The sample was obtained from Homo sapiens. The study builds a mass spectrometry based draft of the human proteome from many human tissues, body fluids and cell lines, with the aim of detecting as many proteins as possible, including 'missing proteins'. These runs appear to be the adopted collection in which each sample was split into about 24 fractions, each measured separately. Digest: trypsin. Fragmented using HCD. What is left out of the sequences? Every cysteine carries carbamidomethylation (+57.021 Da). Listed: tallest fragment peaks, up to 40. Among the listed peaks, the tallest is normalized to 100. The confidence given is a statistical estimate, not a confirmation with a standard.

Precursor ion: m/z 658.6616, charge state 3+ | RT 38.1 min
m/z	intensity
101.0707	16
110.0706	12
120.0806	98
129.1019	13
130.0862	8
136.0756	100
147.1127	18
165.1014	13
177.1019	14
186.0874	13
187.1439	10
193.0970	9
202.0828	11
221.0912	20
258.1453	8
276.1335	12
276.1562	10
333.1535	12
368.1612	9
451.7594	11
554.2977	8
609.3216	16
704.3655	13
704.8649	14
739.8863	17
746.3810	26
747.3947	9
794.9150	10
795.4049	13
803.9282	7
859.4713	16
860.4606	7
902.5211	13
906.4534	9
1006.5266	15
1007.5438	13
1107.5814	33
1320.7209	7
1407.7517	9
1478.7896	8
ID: YGFQASNVTFIHGYIEK
Estimated confidence: high, 99%
Mass error: -2.7 ppm
Stretches of unproven order: Y1-G2, N7-V8, G13-I15
Interpreted peaks:
101.0707	16	imm(Q)
110.0706	12	imm(H)
120.0806	98	imm(F)
129.1019	13	y1-H2O
130.0862	8	y1-NH3
136.0756	100	imm(Y)
147.1127	18	y1
165.1014	13	?
177.1019	14	?
186.0874	13	?
187.1439	10	?
193.0970	9	a2
202.0828	11	internal SN
221.0912	20	b2
258.1453	8	y2-H2O
276.1335	12	internal FQ
276.1562	10	y2
333.1535	12	internal GFQ
368.1612	9	b3
451.7594	11	?
554.2977	8	y9^2+
609.3216	16	y5
704.3655	13	y12^2+
704.8649	14	y12^2+ isotope
739.8863	17	y13^2+
746.3810	26	y6
747.3947	9	?
794.9150	10	y14-H2O^2+
795.4049	13	y14-NH3^2+
803.9282	7	y14^2+
859.4713	16	y7
860.4606	7	?
902.5211	13	?
906.4534	9	?
1006.5266	15	y8
1007.5438	13	?
1107.5814	33	y9
1320.7209	7	y11
1407.7517	9	y12
1478.7896	8	y13